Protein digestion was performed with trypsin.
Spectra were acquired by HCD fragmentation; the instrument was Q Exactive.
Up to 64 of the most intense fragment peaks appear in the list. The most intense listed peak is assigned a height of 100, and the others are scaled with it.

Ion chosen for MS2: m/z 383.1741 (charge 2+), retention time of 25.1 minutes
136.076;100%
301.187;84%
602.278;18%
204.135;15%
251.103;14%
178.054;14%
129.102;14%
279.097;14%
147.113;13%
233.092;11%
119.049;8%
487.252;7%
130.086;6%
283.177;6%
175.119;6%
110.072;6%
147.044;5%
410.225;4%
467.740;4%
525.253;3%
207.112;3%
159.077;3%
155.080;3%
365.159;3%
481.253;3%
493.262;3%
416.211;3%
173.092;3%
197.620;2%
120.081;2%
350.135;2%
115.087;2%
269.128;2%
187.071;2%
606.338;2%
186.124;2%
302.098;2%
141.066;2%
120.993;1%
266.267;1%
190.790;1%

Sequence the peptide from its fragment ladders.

A neutral mass of 764.334 Da follows from the precursor at m/z 383.1741 with charge 2+.

Here is the y series, read from the C-terminus and starting from water plus a proton (19.018):
y1 147.113: +128.095 = K
y2 204.135: +57.022 = G
y3 301.187: +97.052 = P
y4 416.211: +115.024 = D
y5 487.252: +71.041 = A
y6 602.278: +115.026 = D
From the last y ion up to MH+: 163.06 = Y

Start at 1.007 (a proton) and follow the b series from the N-terminus:
b2 279.097: +278.090 = tentatively D + Y, or F + M, or M + M(+15.99), order unknown
b3 350.135: +71.038 = A

The spectrum is assigned to YDADPGK, calculated mass 764.334 Da.

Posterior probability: 99%
Peak identities:
ion	m/z
y(1)	147.113
y(2)	204.135
y(3)	301.187
y(4)	416.211
y(5)	487.252
y(6)	602.278
b(2)	279.097
b(3)	350.135
y(1)-18	129.102
y(1)-17	130.086
y(2)-18	186.124
y(3)-18	283.177
a(2)	251.103
PG internal	155.080
DA-28 internal	159.077
DA internal	187.071
DAD internal	302.098
immonium Y	136.076